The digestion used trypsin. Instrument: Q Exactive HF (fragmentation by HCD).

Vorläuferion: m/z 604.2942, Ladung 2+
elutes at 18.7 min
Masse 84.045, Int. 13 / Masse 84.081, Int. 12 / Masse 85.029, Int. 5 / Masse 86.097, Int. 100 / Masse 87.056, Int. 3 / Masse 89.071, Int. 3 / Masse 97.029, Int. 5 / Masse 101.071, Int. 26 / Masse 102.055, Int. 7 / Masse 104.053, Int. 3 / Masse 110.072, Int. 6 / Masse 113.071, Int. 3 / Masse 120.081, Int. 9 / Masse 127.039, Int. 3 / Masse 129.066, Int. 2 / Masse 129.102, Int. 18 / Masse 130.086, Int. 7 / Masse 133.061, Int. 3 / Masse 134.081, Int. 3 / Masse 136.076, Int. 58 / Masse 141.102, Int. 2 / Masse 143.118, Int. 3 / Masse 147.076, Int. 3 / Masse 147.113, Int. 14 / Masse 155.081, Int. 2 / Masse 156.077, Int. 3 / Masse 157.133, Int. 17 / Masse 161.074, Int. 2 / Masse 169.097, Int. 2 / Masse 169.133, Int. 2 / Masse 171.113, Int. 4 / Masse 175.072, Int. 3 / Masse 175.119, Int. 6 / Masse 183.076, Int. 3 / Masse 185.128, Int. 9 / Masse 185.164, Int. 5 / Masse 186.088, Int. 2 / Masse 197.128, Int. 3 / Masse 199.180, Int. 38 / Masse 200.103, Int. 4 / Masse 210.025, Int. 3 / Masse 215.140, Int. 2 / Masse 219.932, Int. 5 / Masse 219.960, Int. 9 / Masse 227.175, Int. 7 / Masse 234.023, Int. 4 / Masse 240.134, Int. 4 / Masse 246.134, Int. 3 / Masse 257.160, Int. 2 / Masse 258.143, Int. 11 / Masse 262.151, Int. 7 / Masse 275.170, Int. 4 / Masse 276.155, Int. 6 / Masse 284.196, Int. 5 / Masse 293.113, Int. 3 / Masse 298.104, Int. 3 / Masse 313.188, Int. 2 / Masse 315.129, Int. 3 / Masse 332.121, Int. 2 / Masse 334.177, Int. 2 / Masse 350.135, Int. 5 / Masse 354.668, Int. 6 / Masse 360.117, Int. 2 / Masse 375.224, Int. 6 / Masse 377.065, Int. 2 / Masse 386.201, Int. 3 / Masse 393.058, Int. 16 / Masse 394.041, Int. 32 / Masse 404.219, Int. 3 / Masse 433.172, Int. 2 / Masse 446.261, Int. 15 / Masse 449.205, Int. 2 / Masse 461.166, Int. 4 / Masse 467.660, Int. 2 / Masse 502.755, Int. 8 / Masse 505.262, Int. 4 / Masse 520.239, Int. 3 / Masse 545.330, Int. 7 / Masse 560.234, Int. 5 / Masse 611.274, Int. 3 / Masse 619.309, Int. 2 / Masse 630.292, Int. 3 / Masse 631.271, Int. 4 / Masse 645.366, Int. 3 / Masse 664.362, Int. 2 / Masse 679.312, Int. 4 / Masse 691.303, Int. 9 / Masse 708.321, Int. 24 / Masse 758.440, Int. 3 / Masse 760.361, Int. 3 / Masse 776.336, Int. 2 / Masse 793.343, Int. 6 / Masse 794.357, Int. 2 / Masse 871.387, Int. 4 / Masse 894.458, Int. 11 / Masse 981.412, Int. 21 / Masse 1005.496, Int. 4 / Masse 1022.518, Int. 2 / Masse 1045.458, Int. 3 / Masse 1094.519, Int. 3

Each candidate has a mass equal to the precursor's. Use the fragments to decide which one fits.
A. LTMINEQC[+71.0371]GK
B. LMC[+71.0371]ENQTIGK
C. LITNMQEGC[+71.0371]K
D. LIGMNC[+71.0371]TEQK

Choose D, LIGMNC[+71.0371]TEQK.

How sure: 0.90
Fragment ions: 86.097 imm(L/I), 199.180 a2, 101.071 imm(Q), 981.412 y8, 129.102 y1-18, 147.113 y1, 84.045 imm(E-18), 84.081 imm(K-17), 258.143 y2-17, 130.086 y1-17, 227.175 b2, 102.055 imm(E), 793.343 y6, 284.196 b3, 679.312 y5, 505.262 y4, 275.170 y2, 87.056 imm(N), 386.201 y3-18, 104.053 imm(M), 404.219 y3, 257.160 y2-18